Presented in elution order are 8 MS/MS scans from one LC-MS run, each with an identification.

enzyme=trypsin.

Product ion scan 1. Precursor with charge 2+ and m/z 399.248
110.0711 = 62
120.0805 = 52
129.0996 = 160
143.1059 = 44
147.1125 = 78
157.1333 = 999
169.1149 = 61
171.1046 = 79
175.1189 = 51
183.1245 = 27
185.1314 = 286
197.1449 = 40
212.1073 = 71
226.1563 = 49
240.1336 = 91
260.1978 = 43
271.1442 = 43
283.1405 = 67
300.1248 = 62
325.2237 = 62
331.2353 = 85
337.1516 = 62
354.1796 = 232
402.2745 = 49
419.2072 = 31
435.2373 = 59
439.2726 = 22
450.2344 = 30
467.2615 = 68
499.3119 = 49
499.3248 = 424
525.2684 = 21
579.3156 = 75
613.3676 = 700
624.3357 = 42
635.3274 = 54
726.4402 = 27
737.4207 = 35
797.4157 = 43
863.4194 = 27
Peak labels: 147.11: y1 +K, 260.20: y2 +I, 331.24: y3 +A, 402.27: y4 +A, 499.32: y5 +P, 613.37: y6 +N, 185.13: b2 +AI, 467.26: b5 +NPA, 450.23: b5-17, 157.13: a2, 240.13: internal-PAA, 283.14: internal-NPA, 354.18: internal-NPAA
Assignment: AINPAAIK
Confidence: 0.99

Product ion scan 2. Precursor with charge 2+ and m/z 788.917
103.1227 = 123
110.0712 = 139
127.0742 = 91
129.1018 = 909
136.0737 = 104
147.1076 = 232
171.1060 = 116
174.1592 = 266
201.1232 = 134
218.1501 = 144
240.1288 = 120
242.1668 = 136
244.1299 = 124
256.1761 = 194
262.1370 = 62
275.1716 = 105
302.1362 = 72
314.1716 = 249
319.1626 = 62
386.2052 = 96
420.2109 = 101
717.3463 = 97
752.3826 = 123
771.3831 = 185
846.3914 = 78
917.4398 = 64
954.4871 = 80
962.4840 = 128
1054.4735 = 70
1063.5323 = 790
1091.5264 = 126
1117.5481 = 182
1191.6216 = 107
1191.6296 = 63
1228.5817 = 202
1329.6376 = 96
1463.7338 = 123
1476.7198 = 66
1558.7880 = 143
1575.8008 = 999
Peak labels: 218.15: y2 +AK, 752.38: y6, 1063.53: y9 +PVD, 1191.62: y10 +K, 1463.73: y13 +SGQ, 201.12: b2 +LS, 386.21: b4 +GQ, 954.49: b9, 1117.55: b10 +Y, 129.10: y1-18, 314.17: internal-LEA, 717.35: internal-PVDEYL, 136.07: imm. Y
Assignment: LSGQKPVDEYLEAK
Confidence: 0.99
Probable second peptide in the scan: VFTHEADLSGVTGDK (2+, m/z 788.38): 262.14: y2, 319.16: y3, 420.21: y4, 962.48: y10, 1091.53: y11, 1228.58: y12

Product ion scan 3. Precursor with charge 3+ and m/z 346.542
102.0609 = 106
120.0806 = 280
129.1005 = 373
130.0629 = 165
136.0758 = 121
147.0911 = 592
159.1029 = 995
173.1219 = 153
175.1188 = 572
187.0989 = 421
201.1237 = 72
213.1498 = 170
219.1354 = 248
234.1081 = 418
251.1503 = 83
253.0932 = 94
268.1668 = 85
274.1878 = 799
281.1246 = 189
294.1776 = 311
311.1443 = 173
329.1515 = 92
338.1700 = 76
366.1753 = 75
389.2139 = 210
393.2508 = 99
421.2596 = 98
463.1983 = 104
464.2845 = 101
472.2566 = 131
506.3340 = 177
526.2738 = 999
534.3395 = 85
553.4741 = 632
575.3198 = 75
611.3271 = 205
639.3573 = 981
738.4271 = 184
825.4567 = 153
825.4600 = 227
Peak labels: 175.12: y1 +R, 274.19: y2 +V, 389.21: y3 +D, 526.27: y4 +H, 639.36: y5 +L, 738.43: y6 +V, 825.46: y7 +S, 366.18: internal-LHD
Assignment: LVSVLHDVR
Confidence: 0.99

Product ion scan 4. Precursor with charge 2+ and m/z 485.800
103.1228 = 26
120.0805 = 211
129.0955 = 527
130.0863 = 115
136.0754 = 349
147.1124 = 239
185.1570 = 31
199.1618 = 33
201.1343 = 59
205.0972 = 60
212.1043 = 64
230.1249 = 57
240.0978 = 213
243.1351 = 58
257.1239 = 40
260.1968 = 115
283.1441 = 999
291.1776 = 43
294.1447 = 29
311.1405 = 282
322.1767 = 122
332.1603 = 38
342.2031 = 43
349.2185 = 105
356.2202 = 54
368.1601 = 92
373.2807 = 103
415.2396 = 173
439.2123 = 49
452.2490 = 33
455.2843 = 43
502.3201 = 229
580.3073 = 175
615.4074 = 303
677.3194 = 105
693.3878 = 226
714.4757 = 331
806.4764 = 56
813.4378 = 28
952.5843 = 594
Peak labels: 147.11: y1 +K, 260.20: y2 +L, 373.28: y3 +L, 502.32: y4 +E, 615.41: y5 +I, 714.48: y6 +V, 257.12: b2 +QQ, 130.09: y1-17, 240.10: b2-17, 452.25: b4-17, 580.31: b5-18, 693.39: b6-18, 806.48: b7-18, 342.20: internal-VIE, 356.22: internal-IEL, 455.28: internal-VIEL
Assignment: QQVIELLK
Confidence: 0.99

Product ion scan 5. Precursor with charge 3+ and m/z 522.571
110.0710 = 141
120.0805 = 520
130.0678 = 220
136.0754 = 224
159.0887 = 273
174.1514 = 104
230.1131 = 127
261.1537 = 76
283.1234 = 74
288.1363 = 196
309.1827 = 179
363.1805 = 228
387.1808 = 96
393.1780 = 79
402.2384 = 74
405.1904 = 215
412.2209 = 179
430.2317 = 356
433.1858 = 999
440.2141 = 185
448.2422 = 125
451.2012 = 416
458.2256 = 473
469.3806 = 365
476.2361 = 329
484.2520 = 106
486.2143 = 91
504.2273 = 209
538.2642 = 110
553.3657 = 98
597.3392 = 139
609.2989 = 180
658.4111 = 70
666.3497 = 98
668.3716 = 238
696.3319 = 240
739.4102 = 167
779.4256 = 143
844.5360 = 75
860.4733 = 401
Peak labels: 538.26: y4, 609.30: y5 +A, 696.33: y6 +S, 230.11: b2 +TQ, 393.18: b3 +Y, 120.08: imm. F, 136.08: imm. Y, 159.09: imm. W
Assignment: TQYYQWSAESFR
Confidence: 0.90

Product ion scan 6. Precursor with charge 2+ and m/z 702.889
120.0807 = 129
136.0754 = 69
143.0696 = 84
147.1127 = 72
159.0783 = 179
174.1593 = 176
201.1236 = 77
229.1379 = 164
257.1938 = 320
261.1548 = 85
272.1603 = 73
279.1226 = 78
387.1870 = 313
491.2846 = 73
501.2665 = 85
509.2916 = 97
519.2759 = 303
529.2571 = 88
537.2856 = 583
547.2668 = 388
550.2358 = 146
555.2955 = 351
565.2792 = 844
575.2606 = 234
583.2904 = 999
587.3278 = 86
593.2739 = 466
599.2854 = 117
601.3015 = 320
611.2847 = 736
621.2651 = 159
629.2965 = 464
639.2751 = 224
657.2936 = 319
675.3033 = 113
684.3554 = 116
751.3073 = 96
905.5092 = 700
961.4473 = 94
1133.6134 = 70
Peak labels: 147.11: y1 +K, 905.51: y8, 1133.61: y10 +DI, 159.08: b2 +SA, 272.16: b3 +L, 387.19: b4 +D, 136.08: imm. Y
Assignment: SALDIPYVQVATK
Confidence: 0.90

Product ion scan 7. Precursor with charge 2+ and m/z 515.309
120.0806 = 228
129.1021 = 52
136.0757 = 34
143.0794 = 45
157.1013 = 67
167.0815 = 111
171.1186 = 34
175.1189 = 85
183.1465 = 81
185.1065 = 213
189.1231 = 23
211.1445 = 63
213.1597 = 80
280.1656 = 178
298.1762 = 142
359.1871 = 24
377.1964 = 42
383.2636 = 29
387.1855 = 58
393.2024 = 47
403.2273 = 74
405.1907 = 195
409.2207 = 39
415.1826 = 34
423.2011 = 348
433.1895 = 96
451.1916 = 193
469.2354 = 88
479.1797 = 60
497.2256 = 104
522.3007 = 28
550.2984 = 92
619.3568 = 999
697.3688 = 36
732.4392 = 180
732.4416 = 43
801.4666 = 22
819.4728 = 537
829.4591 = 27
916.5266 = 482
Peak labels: 175.12: y1 +R, 409.22: y3 +SF, 522.30: y4 +I, 619.36: y5 +P, 732.44: y6 +L, 819.47: y7 +S, 916.53: y8 +P, 211.14: b2 +IP, 298.18: b3 +S, 801.47: y7-18, 280.17: b3-18, 183.15: a2, 120.08: imm. F
Assignment: IPSLPISFR
Confidence: 0.99

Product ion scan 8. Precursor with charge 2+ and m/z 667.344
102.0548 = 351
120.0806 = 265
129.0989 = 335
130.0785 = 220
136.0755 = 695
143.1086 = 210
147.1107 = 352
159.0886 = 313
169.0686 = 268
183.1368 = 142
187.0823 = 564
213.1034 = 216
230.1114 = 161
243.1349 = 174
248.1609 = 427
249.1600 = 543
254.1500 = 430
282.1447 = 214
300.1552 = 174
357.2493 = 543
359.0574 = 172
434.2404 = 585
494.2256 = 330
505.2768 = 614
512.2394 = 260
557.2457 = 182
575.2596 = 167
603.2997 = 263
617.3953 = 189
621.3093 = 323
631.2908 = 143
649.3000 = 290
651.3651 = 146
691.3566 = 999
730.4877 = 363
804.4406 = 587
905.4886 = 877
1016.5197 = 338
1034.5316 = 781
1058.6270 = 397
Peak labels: 147.11: y1 +K, 248.16: y2 +T, 434.24: y3 +W, 505.28: y4 +A, 691.36: y5 +W, 804.44: y6 +L, 905.49: y7 +T, 1034.53: y8 +E, 300.16: b3 +EGI, 1016.52: y8-18, 282.14: b3-18, 512.24: b5-18, 102.05: a1, 243.13: internal-IE
Assignment: EGIETLWAWTK
Confidence: 0.99